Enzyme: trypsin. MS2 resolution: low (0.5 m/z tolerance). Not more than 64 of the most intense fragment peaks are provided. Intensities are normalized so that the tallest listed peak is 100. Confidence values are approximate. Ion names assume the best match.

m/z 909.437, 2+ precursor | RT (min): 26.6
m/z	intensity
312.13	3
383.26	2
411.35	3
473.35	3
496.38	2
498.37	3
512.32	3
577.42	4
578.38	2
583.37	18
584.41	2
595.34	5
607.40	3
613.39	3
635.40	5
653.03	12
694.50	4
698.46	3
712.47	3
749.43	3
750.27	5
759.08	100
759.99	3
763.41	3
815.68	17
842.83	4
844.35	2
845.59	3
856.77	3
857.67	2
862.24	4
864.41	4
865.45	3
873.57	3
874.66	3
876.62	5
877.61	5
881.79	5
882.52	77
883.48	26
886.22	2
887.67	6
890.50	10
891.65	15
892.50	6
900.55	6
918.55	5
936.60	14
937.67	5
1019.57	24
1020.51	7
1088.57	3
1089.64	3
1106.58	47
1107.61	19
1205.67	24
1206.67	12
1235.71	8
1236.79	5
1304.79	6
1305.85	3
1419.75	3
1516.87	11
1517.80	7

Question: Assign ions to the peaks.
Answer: 512.32 = y4; 583.37 = y5; 698.46 = y6; 882.52 = y8; 1019.57 = y9; 1106.58 = y10; 1205.67 = y11; 1304.79 = y12; 653.03 = y12++; 1419.75 = y13; 1516.87 = y14; 759.08 = y14++; 815.68 = y15++; 613.39 = b6; 712.47 = b7; 936.60 = b9; 1235.71 = b12; 864.41 = y8-H2O; 1088.57 = y10-H2O; 496.38 = b5-H2O; 595.34 = b6-H2O; 694.50 = b7-H2O; 918.55 = b9-H2O; 900.55 = precursor-H2O++; 584.41 = y5 M+1; 883.48 = y8 M+1; 937.67 = b9 M+1; 1020.51 = y9 M+1; 1107.61 = y10 M+1; 1206.67 = y11 M+1; 1236.79 = b12 M+1; 1305.85 = y12 M+1; 1517.80 = y14 M+1

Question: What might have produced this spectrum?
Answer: STLPDVVSHPSDASSYR [99%]

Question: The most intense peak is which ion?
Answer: m/z 759.08 is assigned as y14++, that is, the last 14 residues (PDVVSHPSDASSYR), charge 2+.

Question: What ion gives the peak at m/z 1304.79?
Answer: m/z 1304.79 is y12: the last 12 residues (VVSHPSDASSYR), charge 1+.

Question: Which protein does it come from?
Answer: Homeobox protein Hox-A13 (HOXA13, P31271), residues 304 to 320.

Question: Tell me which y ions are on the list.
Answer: y4, y5, y6, y8, y9, y10, y11, y12, y13, y14 and y15.